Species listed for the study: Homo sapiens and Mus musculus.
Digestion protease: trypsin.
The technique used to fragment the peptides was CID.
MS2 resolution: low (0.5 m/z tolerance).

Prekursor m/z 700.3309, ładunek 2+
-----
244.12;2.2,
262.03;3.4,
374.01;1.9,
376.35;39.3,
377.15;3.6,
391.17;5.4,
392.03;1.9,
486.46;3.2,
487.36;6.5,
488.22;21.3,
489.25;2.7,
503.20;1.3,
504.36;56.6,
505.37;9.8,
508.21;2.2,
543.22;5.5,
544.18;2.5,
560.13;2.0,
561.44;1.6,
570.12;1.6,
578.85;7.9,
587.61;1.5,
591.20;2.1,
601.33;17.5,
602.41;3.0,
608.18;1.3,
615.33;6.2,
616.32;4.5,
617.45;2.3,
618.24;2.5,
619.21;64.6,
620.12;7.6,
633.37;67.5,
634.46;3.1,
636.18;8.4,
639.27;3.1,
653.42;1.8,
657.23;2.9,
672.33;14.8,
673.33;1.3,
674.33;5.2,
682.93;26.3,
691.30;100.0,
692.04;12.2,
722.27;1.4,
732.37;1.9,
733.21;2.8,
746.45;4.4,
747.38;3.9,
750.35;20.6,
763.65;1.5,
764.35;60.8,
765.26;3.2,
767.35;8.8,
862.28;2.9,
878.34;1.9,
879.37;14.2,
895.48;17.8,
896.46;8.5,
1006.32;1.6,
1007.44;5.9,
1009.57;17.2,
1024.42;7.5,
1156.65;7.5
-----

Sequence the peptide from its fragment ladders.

Precursor (2+) at m/z 700.3309: neutral mass 1398.647 Da.

y ions: C-terminus first, starting mass water plus a proton (19.018):
y1 376.35: +357.33 = K(+229.16)
y2 504.36: +128.01 = Q
y3 633.37: +129.01 = E
y4 764.35: +130.98 = M
y5 895.48: +131.13 = M
y6 1009.57: +114.09 = N
y7 1156.65: +147.08 = F
Remainder from the last y ion to MH+: 243.00 = tentatively D + Q, or E + N, or G + W, or R + S, order unknown

b ladder as read from the N-terminus, with a proton (1.007) as the base:
b2 244.12: +243.11 = tentatively D + Q, or E + N, or G + W, or R + S, order unknown
b3 391.17: +147.05 = F
b ion 767.35: +376.18 = a gap, left open
b ion 1024.42: +257.07 = tentatively A + W, or C(+57.02) + P, or E + Q, or R + T, order unknown
Subtracting water and the last b ion from MH+: 357.22 = K(+229.16)

These steps get as far as [243.11]FNMMEQK[+229.1629], leaving the gaps open.

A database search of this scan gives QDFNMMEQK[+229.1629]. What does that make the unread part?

QD accounts for the 243.11 gap (calc. 243.086).
The peptide's calculated mass is 1398.647 Da.

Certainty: very strong, 99%
Annotation: 376.35 -> y1, 504.36 -> y2, 633.37 -> y3, 764.35 -> y4, 895.48 -> y5, 1009.57 -> y6, 1156.65 -> y7, 578.85 -> y7^2, 244.12 -> b2, 391.17 -> b3, 767.35 -> b6, 1024.42 -> b8, 486.46 -> y2-H2O, 615.33 -> y3-H2O, 746.45 -> y4-H2O, 488.22 -> b4-NH3, 618.24 -> b5-H2O, 619.21 -> b5-NH3, 750.35 -> b6-NH3, 878.34 -> b7-H2O, 879.37 -> b7-NH3, 1007.44 -> b8-NH3, 636.18 -> b5 or y8^2, 691.30 -> p-H2O^2, 392.03 -> b3 M+1, 489.25 -> b4-NH3 M+1, 505.37 -> y2 M+1, 620.12 -> b5-NH3 M+1, 634.46 -> y3 M+1, 765.26 -> y4 M+1